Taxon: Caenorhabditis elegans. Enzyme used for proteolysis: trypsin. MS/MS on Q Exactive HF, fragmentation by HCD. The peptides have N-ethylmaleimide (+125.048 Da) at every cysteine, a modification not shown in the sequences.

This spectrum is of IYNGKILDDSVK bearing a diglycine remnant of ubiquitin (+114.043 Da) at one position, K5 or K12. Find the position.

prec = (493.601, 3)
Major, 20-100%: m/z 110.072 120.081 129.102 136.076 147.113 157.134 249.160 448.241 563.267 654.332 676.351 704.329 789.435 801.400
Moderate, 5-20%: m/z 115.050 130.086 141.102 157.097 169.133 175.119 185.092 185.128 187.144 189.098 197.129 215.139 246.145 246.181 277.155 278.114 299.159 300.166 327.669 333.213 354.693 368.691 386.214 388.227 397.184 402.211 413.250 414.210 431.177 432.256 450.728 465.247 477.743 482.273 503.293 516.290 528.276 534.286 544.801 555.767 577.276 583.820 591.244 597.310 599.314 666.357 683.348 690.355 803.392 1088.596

The fragment evidence, y5+ at 563.267, y6+ at 676.351 and y7+ at 789.435, agrees with K5 but not with K12. Assigned site K5: IYNGK[GG]ILDDSVK.

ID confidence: near certain, 99%
Interpreted peaks: y1-H2O+ = 129.10, y1-NH3+ = 130.09, immonium Y = 136.08, y1+ = 147.11, y2+ = 246.18, a2+ = 249.16, b2+ = 277.16, int YN = 278.11, int GK[GG] = 300.17, y3+ = 333.21, y7-H2O++ = 386.21, int GK[GG]I = 413.25, int NGK[GG] = 414.21, int LDDS = 431.18, y4+ = 448.24, y8++ = 516.29, y9++ = 544.80, y5+ = 563.27, int YNGK[GG] = 577.28, y6+ = 676.35, y11++ = 683.35, b5+ = 690.36, y7+ = 789.44, y9+ = 1088.60